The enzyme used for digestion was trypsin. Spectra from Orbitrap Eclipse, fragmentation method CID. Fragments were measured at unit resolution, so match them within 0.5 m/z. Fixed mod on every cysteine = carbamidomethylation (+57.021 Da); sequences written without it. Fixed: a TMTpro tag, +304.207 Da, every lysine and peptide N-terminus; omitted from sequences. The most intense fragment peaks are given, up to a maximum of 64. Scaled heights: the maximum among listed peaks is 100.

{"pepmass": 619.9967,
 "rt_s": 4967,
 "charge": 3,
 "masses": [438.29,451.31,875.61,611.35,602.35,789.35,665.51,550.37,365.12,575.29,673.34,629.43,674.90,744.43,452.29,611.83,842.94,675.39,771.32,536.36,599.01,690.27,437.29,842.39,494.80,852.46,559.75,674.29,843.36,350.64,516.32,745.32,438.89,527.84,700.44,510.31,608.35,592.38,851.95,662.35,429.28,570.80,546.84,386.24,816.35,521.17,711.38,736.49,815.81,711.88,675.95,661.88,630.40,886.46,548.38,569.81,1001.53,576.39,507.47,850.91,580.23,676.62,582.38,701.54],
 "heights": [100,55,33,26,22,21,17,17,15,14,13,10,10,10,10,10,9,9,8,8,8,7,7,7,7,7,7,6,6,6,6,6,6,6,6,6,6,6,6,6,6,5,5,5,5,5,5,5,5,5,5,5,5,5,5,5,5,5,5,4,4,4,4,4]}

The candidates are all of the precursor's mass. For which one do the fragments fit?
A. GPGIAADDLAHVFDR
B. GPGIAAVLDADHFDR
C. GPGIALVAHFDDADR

Answer: A, GPGIAADDLAHVFDR. Number of matched b and y ions: 15 for A, 11 for B and 7 for C.

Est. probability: 99%
Annotation: [(429.28, "y7++"), (437.29, "y3"), (516.32, "b3"), (536.36, "y4"), (611.35, "b4-H2O"), (629.43, "b4"), (630.40, "b4 isotope"), (661.88, "b11++"), (673.34, "y5"), (674.29, "y5 isotope"), (711.38, "b12++"), (744.43, "y6"), (745.32, "y6 isotope"), (886.46, "b7"), (1001.53, "b8")]